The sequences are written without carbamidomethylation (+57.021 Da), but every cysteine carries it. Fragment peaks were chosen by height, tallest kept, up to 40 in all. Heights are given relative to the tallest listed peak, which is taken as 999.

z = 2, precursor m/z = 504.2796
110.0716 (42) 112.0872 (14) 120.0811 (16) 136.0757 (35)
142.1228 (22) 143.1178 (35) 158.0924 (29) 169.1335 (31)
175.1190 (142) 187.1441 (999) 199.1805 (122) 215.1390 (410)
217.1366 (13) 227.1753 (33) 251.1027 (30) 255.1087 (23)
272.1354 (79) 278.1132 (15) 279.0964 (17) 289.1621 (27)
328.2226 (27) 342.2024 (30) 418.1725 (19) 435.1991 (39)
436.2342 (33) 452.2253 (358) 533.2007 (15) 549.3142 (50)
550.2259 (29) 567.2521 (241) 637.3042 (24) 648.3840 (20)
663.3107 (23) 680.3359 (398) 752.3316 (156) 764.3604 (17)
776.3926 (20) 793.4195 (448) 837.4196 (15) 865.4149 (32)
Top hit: TLIIDYNR (99%)
Modified residues: none
Molecular formula: C45H74N12O14
Monoisotopic mass: 1006.5447 Da
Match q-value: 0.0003
Fragment annotation:
110.0716 (42) [?] 112.0872 (14) [imm R-NH3] 120.0811 (16) [?] 136.0757 (35) [imm Y]
142.1228 (22) [?] 143.1178 (35) [?] 158.0924 (29) [y1-NH3] 169.1335 (31) [?]
175.1190 (142) [y1] 187.1441 (999) [a2] 199.1805 (122) [int LI-CO] 215.1390 (410) [b2]
217.1366 (13) [?] 227.1753 (33) [int LI] 251.1027 (30) [int DY-CO] 255.1087 (23) [?]
272.1354 (79) [y2-NH3] 278.1132 (15) [int YN] 279.0964 (17) [int DY] 289.1621 (27) [y2]
328.2226 (27) [b3] 342.2024 (30) [int IID] 418.1725 (19) [?] 435.1991 (39) [y3-NH3]
436.2342 (33) [?] 452.2253 (358) [y3] 533.2007 (15) [?] 549.3142 (50) [?]
550.2259 (29) [y4-NH3] 567.2521 (241) [y4] 637.3042 (24) [?] 648.3840 (20) [?]
663.3107 (23) [y5-NH3] 680.3359 (398) [y5] 752.3316 (156) [?] 764.3604 (17) [?]
776.3926 (20) [y6-NH3] 793.4195 (448) [y6] 837.4196 (15) [?] 865.4149 (32) [?]

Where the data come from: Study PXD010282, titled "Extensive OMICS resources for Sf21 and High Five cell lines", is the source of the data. Organisms in this study: Spodoptera frugiperda and Trichoplusia ni. Sample details: strain: Sf21; material: cells; extract: tryptic peptides, high pH reversed-phase prefractionated; method: MaxQuant Andromeda peak list, HCD FTMS. Digestion of the proteins employed trypsin. These are deconvoluted peaks, so an ion of higher charge, the precursor included, can appear at its 1+ m/z.